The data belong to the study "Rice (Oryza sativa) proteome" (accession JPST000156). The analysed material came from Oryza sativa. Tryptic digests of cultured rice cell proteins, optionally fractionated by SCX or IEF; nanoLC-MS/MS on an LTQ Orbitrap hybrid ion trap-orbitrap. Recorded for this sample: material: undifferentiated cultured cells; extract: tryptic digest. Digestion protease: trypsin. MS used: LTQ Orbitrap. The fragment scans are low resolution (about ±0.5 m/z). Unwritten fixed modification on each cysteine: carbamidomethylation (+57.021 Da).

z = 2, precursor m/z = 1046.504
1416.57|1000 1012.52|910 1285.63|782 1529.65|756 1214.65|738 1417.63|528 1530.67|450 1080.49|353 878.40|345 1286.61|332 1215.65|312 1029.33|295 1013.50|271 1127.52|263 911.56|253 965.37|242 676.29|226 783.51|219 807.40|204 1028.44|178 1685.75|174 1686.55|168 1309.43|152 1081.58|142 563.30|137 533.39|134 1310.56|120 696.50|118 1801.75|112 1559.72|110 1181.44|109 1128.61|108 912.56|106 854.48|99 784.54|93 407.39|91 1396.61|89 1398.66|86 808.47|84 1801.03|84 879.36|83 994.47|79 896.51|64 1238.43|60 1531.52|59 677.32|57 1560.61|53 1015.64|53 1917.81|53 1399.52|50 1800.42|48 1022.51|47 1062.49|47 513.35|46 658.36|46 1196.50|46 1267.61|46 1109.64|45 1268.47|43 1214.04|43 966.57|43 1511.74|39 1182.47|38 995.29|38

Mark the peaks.
533.39 -> y5 | 696.50 -> y6 +Y | 783.51 -> y7 +S | 854.48 -> y8 +A | 911.56 -> y9 +G | 1012.52 -> y10 +T | 1127.52 -> y11 +D | 1214.65 -> y12 +S | 1285.63 -> y13 +A | 1416.57 -> y14 +M | 1529.65 -> y15 +I | 1801.03 -> y18 +DGV | 407.39 -> b3 +YKD | 563.30 -> b5 +GV | 676.29 -> b6 +I | 807.40 -> b7 +M | 878.40 -> b8 +A | 965.37 -> b9 +S | 1080.49 -> b10 +D | 1181.44 -> b11 +T | 1238.43 -> b12 +G | 1309.43 -> b13 +A | 1396.61 -> b14 +S | 1559.72 -> b15 +Y | 1917.81 -> b19 | 994.47 -> y10-H2O | 1109.64 -> y11-H2O | 1196.50 -> y12-H2O | 1267.61 -> y13-H2O | 1398.66 -> y14-H2O | 1511.74 -> y15-H2O | 658.36 -> b6-H2O | 1062.49 -> b10-H2O | 1685.75 -> y17 or b17-H2O | 677.32 -> b6 iso1 | 784.54 -> y7 iso1 | 808.47 -> b7 iso1 | 879.36 -> b8 iso1 | 912.56 -> y9 iso1 | 966.57 -> b9 iso1 | 995.29 -> y10-H2O iso1 | 1013.50 -> y10 iso1 | 1081.58 -> b10 iso1 | 1128.61 -> y11 iso1 | 1182.47 -> b11 iso1 | 1215.65 -> y12 iso1 | 1286.61 -> y13 iso1 | 1310.56 -> b13 iso1 | 1417.63 -> y14 iso1 | 1530.67 -> y15 iso1 | 1560.61 -> b15 iso1

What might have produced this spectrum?
1. YKDGVIMASDTGASYGSTLR (99%)

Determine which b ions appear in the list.
b3, b5, b6, b7, b8, b9, b10, b11, b12, b13, b14, b15 and b19.

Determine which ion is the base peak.
The peak at m/z 1416.57 is the ion y14, which here means the last 14 residues (MASDTGASYGSTLR), charge 1+.

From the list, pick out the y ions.
y5, y6, y7, y8, y9, y10, y11, y12, y13, y14, y15 and y18.

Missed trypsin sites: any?
Cleavage did not occur after K2; the total is 1.